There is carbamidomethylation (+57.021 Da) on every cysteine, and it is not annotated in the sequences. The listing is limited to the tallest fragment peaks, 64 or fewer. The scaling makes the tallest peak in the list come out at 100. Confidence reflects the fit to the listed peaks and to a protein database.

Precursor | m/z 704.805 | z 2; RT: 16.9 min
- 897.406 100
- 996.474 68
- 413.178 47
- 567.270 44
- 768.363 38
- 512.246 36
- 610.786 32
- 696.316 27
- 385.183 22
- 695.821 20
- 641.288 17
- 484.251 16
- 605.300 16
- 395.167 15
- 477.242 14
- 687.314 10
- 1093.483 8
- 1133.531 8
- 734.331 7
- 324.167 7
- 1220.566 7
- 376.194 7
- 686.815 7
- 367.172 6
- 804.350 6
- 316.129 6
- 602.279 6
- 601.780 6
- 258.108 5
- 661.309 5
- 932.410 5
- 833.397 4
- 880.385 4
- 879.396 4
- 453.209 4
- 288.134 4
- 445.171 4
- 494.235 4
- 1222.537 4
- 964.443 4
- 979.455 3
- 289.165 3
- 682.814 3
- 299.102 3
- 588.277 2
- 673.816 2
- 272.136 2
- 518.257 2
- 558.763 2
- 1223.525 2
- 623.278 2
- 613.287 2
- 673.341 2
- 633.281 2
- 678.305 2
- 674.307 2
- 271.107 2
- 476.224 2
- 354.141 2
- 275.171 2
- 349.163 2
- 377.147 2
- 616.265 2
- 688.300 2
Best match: WEEMVTDNEQK
Reliability: 0.90
Could also be: nothing close
Mods: none
Elemental formula: C59H89N15O23S
Calculated monoisotopic mass: 1407.5976 Da
Matched intensity: 7%
Bonds covered: 8 of 10
Measured neutral mass: 1407.595 Da
Specificity: one end was not made by the enzyme
Order taken from the database: N8-E9, Q10-K11
Fragment matches:
- 897.406 100 = n/a
- 996.474 68 = n/a
- 413.178 47 = n/a
- 567.270 44 = n/a
- 768.363 38 = n/a
- 512.246 36 = n/a
- 610.786 32 = n/a
- 696.316 27 = n/a
- 385.183 22 = n/a
- 695.821 20 = n/a
- 641.288 17 = n/a
- 484.251 16 = n/a
- 605.300 16 = n/a
- 395.167 15 = n/a
- 477.242 14 = n/a
- 687.314 10 = n/a
- 1093.483 8 = y(9)
- 1133.531 8 = n/a
- 734.331 7 = y(6)
- 324.167 7 = n/a
- 1220.566 7 = n/a
- 376.194 7 = n/a
- 686.815 7 = n/a
- 367.172 6 = n/a
- 804.350 6 = n/a
- 316.129 6 = b(2)
- 602.279 6 = n/a
- 601.780 6 = n/a
- 258.108 5 = n/a
- 661.309 5 = n/a
- 932.410 5 = n/a
- 833.397 4 = y(7)
- 880.385 4 = n/a
- 879.396 4 = n/a
- 453.209 4 = n/a
- 288.134 4 = a(2)
- 445.171 4 = b(3)
- 494.235 4 = n/a
- 1222.537 4 = y(10)
- 964.443 4 = y(8)
- 979.455 3 = n/a
- 289.165 3 = n/a
- 682.814 3 = n/a
- 299.102 3 = n/a
- 588.277 2 = n/a
- 673.816 2 = n/a
- 272.136 2 = n/a
- 518.257 2 = y(4)
- 558.763 2 = n/a
- 1223.525 2 = n/a
- 623.278 2 = n/a
- 613.287 2 = n/a
- 673.341 2 = n/a
- 633.281 2 = y(5)
- 678.305 2 = n/a
- 674.307 2 = n/a
- 271.107 2 = n/a
- 476.224 2 = n/a
- 354.141 2 = n/a
- 275.171 2 = y(2)
- 349.163 2 = n/a
- 377.147 2 = n/a
- 616.265 2 = y(5)-NH3
- 688.300 2 = n/a

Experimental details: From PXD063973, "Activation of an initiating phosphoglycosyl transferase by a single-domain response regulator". The sample was obtained from Myxococcus xanthus DK 1622. The sample: strain: DK1622 background; material: cells. Peptides were produced with trypsin as the protease. Instrument and fragmentation method: Orbitrap Exploris 480, HCD.